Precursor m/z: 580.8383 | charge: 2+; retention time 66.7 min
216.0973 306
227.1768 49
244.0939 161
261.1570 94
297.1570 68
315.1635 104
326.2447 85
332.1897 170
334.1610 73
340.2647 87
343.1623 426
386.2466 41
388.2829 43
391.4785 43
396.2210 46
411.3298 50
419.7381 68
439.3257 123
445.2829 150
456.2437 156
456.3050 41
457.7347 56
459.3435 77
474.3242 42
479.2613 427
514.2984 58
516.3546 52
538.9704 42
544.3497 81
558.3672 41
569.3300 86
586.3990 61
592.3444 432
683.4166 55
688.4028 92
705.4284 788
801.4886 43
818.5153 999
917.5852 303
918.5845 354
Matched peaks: y2 261.1570, y3 332.1897, y4 479.2613, y5 592.3444, y6 705.4284, y7 818.5153, y8 917.5852, b2 244.0939, b3 343.1623, b4 456.2437, b5 569.3300, y6-NH3 688.4028, y7-NH3 801.4886, a2 216.0973, a3 315.1635, int. LL 227.1768, int. VLL 326.2447, int. VLLL 439.3257, int. LLFA 445.2829, y8 iso1 918.5845
Match: (cam)-DAVLLLFANK
Conf.: 70%

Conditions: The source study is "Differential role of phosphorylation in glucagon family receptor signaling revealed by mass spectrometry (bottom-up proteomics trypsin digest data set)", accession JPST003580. Organism(s): Homo sapiens. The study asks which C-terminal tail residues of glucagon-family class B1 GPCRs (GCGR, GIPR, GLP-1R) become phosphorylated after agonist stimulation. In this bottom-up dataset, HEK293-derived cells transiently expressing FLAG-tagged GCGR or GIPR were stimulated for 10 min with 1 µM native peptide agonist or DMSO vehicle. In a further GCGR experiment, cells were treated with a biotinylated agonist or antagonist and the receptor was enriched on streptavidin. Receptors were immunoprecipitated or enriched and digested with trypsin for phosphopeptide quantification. Sample details: strain: FreeStyle 293-F; material: cells; treatment: vehicle (DMSO); time: 10 min. Digestion protease: trypsin.